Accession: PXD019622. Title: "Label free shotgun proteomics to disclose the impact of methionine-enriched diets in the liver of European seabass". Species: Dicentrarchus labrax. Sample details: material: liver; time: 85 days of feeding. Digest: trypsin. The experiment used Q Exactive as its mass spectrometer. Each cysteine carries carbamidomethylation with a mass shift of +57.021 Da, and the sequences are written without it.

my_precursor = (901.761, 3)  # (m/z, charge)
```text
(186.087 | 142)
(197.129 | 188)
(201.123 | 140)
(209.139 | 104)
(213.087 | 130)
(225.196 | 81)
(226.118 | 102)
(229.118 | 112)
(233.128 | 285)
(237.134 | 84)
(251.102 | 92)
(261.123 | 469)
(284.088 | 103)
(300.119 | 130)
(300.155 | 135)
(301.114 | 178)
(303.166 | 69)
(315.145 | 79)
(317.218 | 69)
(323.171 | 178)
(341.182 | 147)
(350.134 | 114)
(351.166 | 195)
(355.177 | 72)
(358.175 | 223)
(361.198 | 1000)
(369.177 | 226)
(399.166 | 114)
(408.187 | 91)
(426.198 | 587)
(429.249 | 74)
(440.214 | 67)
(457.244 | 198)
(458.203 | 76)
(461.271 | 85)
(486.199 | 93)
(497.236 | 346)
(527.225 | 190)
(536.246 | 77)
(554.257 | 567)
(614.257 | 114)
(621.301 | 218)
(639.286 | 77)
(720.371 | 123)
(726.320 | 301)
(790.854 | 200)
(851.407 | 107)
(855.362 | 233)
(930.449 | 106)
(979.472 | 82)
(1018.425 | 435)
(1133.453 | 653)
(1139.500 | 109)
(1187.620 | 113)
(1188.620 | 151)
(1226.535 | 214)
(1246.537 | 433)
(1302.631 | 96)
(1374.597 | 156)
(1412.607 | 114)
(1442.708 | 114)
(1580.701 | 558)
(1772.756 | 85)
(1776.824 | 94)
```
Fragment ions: 317.218 = y3 +GLK | 461.271 = y5 +GS | 621.301 = y6 +C | 720.371 = y7 +V | 851.407 = y8 +M | 979.472 = y9 +Q | 1139.500 = y10 +C | 1226.535 = y11 +S | 1412.607 = y12 +W | 1580.701 = y14 +PA | 790.854 = y14 2+ | 1776.824 = y16 +PV | 369.177 = b4 | 426.198 = b5 +G | 497.236 = b6 +A | 554.257 = b7 +G | 351.166 = b4-H2O | 408.187 = b5-H2O | 536.246 = b7-H2O | 341.182 = a4 | 186.087 = internal GAG | 355.177 = internal PAW | 358.175 = internal PYP | 457.244 = internal PYPV
Proposed sequence: (-17.03)-QASVGAGIPYPVPAWSCQMVCGSGLK [0.99]
Modified residues: cyclisation to pyroglutamate on the N-terminus; Molecular formula: C119H183N31O35S3; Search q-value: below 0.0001; Precursor neutral mass: 2702.261 Da